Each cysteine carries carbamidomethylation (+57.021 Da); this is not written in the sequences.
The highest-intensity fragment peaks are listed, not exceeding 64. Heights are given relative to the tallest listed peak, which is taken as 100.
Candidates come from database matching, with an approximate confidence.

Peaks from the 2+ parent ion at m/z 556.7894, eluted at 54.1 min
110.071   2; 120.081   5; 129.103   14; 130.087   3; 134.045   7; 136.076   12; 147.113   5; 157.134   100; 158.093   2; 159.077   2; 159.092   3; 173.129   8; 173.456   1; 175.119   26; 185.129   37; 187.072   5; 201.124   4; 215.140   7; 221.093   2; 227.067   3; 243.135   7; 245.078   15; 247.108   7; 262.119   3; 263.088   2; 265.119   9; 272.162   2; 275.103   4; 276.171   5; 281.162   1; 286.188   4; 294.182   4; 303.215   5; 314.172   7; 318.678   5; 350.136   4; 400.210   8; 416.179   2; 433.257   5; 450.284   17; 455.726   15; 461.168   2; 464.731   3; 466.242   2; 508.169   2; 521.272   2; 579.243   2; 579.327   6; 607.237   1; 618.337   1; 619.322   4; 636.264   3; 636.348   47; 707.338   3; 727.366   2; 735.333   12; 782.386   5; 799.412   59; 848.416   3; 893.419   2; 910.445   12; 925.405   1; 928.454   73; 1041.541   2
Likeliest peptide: AIEYGEFKR
Certainty: 99%
PTMs: none; Calculated mass: 1111.5662 Da; Precursor error: -1.8 ppm; Explained intensity: 79%; Backbone bonds with an ion: 8 of 8; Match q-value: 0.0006; Protein: Sigma-54 interaction domain protein (atoC, D5RBS7); Species: Fusobacterium nucleatum; Measured neutral mass: 1111.564 Da; Residues the ladder does not order: none
Fragment matches:
120.081 immonium F
136.076 immonium Y
157.134 a2
158.093 y1-NH3
159.077 internal GE-CO
175.119 y1
185.129 b2
187.072 internal GE
215.140 internal IE-CO
221.093 internal YG
243.135 internal IE
276.171 internal FK
281.162 y4-H2O++
286.188 y2-NH3
303.215 y2
314.172 b3
318.678 y5++
350.136 internal EYG
400.210 y6++
433.257 y3-NH3
450.284 y3
455.726 y7-H2O++
464.731 y7++
521.272 y8++
579.327 y4
618.337 y5-H2O
619.322 y5-NH3
636.348 y5
782.386 y6-NH3
799.412 y6
910.445 y7-H2O
928.454 y7
1041.541 y8

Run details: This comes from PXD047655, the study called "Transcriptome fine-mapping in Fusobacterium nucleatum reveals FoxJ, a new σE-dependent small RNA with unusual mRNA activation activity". The sample derives from Fusobacterium nucleatum subsp. nucleatum ATCC 23726. Digestion: trypsin. The peptide ions were fragmented by HCD; the mass spectrometer was Orbitrap Fusion.